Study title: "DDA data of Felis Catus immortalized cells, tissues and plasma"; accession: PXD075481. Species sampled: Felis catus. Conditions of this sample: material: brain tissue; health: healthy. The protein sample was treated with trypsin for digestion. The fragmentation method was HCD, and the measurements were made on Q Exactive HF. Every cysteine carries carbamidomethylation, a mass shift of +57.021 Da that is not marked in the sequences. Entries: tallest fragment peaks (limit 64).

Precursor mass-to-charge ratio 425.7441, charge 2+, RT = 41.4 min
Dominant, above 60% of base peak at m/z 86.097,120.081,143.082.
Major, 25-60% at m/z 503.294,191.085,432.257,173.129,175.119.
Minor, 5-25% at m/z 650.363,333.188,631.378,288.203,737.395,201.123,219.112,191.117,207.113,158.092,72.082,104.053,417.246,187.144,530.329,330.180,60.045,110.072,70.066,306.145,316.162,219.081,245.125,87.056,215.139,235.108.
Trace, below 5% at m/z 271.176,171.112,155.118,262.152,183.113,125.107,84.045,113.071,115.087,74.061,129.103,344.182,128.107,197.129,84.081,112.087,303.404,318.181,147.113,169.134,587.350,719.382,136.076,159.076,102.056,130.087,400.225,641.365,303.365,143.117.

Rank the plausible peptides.
LSFAVASR (prob. 99%)

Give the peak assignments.
60.045  imm(S)
72.082  imm(V)
86.097  imm(L/I)
112.087  imm(R-17)
120.081  imm(F)
143.117  int. AV-28
158.092  y1-17
159.076  int. AS
171.112  int. AV
173.129  a2
175.119  y1
183.113  b2-18
191.117  int. FA-28
201.123  b2
207.113  int. SF-28
219.112  int. FA
235.108  int. SF
245.125  y2-17
262.152  y2
306.145  int. SFA
316.162  y3-17
318.181  int. FAV
330.180  b3-18
333.188  y3
432.257  y4
503.294  y5
650.363  y6
719.382  y7-18
737.395  y7

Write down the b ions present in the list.
b2.

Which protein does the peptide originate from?
Protein disulfide-isomerase (PDIA3, A0ABI8ACP4), residues 297 to 304.

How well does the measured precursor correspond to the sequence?
The mass error is +3.3 ppm, as the calculated m/z is 425.7427.